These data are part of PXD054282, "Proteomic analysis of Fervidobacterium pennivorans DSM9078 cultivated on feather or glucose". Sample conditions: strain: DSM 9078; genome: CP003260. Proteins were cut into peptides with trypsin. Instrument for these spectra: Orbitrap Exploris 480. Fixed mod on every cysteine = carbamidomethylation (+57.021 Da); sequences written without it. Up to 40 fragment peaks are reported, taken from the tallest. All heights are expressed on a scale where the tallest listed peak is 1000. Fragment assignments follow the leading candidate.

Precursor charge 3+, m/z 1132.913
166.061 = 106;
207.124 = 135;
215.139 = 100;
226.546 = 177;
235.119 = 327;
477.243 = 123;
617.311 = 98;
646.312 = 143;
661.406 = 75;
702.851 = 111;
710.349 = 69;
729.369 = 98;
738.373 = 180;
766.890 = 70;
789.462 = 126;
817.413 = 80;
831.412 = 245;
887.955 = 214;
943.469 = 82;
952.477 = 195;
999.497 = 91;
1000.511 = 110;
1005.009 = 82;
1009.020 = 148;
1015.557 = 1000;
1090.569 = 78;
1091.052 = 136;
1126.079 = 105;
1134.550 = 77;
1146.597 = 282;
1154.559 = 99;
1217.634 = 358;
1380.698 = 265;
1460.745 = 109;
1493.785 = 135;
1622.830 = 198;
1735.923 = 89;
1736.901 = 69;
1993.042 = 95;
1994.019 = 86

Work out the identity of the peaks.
[(207.124, "int. PH-CO"), (215.139, "a2"), (235.119, "int. PH"), (477.243, "b4"), (646.312, "b11++"), (661.406, "y5"), (702.851, "b12++"), (729.369, "b13-H2O++"), (738.373, "b13++"), (789.462, "y7"), (831.412, "b14++"), (887.955, "b15++"), (943.469, "b16-H2O++"), (952.477, "b16++"), (999.497, "b9-H2O"), (1000.511, "b17-NH3++"), (1009.020, "b17++"), (1015.557, "y9"), (1126.079, "b19++"), (1146.597, "y10"), (1154.559, "b10"), (1217.634, "y11"), (1380.698, "y12"), (1460.745, "y25++"), (1493.785, "y13"), (1622.830, "y14"), (1735.923, "y15"), (1993.042, "y17")]

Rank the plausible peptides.
EIPHPNTVEHHIAWIELYAMPEGAPYILR (firm, 99%)

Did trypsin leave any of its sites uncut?
No, none.

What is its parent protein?
Desulfoferrodoxin ferrous iron-binding domain protein (Ferpe_0521, H9UAW6), residues 41 to 69.

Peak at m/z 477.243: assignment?
m/z 477.243 corresponds to b4, i.e. the first 4 residues (EIPH), charge 1+.

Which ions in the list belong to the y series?
y5, y7, y9, y10, y11, y12, y13, y14, y15, y17 and y25.